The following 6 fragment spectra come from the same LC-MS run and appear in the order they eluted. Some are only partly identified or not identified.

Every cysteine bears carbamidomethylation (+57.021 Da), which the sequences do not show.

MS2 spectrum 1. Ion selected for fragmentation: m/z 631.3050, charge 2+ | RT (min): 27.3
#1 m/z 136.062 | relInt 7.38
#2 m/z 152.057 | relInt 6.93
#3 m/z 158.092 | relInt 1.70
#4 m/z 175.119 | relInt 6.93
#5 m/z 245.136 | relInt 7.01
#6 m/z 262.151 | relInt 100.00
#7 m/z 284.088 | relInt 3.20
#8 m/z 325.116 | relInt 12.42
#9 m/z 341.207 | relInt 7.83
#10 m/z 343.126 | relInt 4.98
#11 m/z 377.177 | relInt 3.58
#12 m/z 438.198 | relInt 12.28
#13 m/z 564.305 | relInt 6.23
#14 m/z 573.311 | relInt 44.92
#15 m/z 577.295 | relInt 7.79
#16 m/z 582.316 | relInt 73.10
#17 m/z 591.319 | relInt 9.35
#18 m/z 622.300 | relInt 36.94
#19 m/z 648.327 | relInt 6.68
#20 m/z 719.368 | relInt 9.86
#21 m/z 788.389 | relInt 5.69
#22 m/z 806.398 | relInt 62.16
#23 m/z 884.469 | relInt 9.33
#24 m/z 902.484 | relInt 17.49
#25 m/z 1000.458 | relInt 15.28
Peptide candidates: none found

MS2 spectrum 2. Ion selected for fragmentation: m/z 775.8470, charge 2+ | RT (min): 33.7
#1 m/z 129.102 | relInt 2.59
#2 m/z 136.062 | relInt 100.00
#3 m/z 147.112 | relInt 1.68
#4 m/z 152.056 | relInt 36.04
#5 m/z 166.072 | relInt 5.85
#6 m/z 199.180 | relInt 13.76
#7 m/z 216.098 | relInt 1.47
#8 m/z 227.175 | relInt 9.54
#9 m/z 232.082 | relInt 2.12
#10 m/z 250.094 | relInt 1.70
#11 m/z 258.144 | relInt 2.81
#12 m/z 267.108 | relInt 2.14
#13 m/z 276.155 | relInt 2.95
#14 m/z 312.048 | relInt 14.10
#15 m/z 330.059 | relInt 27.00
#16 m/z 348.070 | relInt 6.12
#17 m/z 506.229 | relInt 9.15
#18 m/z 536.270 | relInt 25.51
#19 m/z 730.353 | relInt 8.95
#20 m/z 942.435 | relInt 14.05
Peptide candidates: {"ILNTS[Phospho]PDGHPYEK": 0.98}
Molecular formula: C65H100N17O25P
Peak assignments: y1 +K = 147.112, y2 +E = 276.155, y4 +PY = 536.270, y6 +GH = 730.353, y8 +PD = 942.435, b2 +IL = 227.175, y1-18 = 129.102, y2-18 = 258.144, y9-98(2+) = 506.229, a2 = 199.180

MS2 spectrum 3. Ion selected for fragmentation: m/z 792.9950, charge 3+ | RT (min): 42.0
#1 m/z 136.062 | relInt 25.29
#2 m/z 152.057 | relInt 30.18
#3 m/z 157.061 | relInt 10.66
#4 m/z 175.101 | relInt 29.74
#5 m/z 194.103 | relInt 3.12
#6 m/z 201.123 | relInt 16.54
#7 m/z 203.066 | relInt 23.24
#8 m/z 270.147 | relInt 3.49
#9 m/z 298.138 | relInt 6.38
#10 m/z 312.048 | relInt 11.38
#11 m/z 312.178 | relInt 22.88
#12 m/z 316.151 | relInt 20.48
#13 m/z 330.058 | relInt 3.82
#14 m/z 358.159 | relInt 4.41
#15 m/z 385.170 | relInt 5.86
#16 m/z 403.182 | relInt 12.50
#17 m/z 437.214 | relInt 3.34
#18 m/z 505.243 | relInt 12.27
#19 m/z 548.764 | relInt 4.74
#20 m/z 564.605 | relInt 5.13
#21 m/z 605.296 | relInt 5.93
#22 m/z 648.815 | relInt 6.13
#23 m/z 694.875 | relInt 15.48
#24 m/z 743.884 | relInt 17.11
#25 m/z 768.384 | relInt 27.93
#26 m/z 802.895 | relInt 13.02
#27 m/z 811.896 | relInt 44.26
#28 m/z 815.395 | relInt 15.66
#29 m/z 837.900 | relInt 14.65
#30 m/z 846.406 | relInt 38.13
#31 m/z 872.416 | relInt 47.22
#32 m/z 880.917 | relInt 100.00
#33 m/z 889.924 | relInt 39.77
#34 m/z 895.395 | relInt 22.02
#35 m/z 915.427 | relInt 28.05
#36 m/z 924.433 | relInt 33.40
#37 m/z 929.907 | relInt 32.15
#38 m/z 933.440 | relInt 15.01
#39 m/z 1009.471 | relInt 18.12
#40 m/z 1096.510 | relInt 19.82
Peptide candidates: {"SDLSSS[Phospho]SGS[Phospho]LSLSHGSSSLEHR": 0.75, "SDLSSS[Phospho]S[Phospho]GSLSLSHGSSSLEHR": 0.10, "SDLSSSS[Phospho]GS[Phospho]LSLSHGSSSLEHR": 0.05}
These differ only in where the modification sits.
Peak assignments for the first candidate: y2 +HR = 312.178, y7 = 815.395, y8 +G = 872.416, y9 +H = 1009.471, y9(2+) = 505.243, y10 +S = 1096.510, y10(2+) = 548.764, y11(2+) +L = 605.296, y12(2+) +S = 648.815, b2 +SD = 203.066, b3 +L = 316.151, b4 +S = 403.182, y15-98(2+) = 768.384, y16-98(2+) = 811.896, y17-98(2+) = 895.395, b3-18 = 298.138, b4-18 = 385.170

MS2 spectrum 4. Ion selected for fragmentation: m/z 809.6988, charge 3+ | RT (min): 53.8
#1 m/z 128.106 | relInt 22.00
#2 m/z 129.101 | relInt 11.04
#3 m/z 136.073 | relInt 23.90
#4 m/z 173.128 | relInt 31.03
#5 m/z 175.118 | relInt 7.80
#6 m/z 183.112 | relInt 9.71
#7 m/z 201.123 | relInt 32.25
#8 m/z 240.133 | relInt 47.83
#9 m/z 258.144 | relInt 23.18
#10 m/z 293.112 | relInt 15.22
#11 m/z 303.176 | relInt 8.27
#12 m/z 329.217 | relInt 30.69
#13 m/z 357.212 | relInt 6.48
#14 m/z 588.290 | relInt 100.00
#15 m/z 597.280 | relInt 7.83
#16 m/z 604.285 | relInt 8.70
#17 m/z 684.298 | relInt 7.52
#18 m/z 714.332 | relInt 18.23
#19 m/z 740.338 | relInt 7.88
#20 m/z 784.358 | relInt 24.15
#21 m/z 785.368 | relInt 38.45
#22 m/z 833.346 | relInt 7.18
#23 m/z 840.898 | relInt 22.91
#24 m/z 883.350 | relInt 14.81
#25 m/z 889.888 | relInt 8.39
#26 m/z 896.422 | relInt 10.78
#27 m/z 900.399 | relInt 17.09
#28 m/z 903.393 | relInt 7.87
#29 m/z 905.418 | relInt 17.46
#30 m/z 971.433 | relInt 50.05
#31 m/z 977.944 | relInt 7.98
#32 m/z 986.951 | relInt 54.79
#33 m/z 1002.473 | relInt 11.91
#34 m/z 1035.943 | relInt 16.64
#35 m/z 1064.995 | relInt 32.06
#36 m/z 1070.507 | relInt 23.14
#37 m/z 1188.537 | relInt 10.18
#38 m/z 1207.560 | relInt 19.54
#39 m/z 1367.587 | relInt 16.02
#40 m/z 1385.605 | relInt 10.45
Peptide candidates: {"VTGVYELSLCHVADAGS[Phospho]PGMQR": 0.99}
Molecular formula: C99H160N29O36PS2
Peak assignments: y1 +R = 175.118, y2 +Q = 303.176, y5 +PGM = 588.290, y8 +AGS[Phospho] = 883.350, y15(2+) = 833.346, y16(2+) +L = 889.888, y18(2+) +YE = 1035.943, b2 +VT = 201.123, b3 +G = 258.144, b4 +V = 357.212, y7-98 = 714.332, y8-98 = 785.368, y9-98 = 900.399, y10-98 = 971.433, y11-98 = 1070.507, y12-98 = 1207.560, y12-98(2+) = 604.285, y13-98 = 1367.587, y13-98(2+) = 684.298, y15-98(2+) = 784.358, y16-98(2+) = 840.898, y17-98(2+) = 905.418, y18-98(2+) = 986.951, y20-98(2+) = 1064.995, b2-18 = 183.112, b3-18 = 240.133, a2 = 173.128, a4 = 329.217, internal-YE = 293.112, Y immonium = 136.073

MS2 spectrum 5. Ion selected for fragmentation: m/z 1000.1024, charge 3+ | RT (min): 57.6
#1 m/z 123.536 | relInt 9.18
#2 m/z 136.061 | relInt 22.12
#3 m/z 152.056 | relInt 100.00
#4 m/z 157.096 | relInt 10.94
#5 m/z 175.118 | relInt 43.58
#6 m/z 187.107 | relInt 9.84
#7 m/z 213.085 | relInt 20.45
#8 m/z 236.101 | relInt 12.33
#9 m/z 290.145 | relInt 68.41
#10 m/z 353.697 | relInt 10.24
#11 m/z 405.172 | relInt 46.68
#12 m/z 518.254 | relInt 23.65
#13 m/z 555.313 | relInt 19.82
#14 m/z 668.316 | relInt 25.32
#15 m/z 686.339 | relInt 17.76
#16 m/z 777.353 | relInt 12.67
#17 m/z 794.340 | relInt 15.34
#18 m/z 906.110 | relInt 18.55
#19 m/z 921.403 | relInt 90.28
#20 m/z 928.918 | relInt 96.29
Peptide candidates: {"ETPSSLAVGSDPDVGS[Phospho]LQEQGSCVLDDR": 0.80}
Peak assignments: y1 +R = 175.118, y2 +D = 290.145, y3 +D = 405.172, y4 +L = 518.254, y6 +CV = 777.353, y8 +GS = 921.403, b7 = 686.339, y17-98(2+) = 928.918, b2-18 = 213.085, b7-18 = 668.316, internal-VG = 157.096, internal-PSSLAV = 555.313

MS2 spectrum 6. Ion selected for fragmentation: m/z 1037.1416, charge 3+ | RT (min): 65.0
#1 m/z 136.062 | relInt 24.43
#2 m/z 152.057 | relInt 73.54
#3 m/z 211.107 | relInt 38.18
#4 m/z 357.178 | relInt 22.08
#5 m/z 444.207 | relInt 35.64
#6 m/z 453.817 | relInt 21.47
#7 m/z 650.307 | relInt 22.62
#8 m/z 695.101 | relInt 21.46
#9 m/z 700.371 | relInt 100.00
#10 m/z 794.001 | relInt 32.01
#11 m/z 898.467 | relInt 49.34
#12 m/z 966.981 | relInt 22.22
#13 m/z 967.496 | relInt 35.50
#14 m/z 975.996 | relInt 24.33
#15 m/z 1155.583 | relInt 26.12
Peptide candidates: {"[Acetyl]-SVQSSSGSLEGPPSWSQLSTS[Phospho]PTPGSAAAAR": 0.55}
Peak assignments: y8 = 700.371, y10 +PT = 898.467, b3 +[Acetyl]-SVQ = 357.178, b4 +S = 444.207, y11-98 = 967.496, y13-98 = 1155.583, y20-98(2+) = 975.996, b2-18 = 211.107

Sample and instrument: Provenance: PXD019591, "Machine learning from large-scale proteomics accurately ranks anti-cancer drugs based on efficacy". This sample is of Homo sapiens origin. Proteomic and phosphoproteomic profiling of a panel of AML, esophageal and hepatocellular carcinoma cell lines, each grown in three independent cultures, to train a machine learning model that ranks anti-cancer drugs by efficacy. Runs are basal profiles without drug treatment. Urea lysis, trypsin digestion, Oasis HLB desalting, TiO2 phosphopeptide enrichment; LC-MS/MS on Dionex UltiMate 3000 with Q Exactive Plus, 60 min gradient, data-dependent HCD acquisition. Sample details: material: cancer cell line. Peptides were produced with trypsin as the protease. Mass spectrometer: Q Exactive Plus.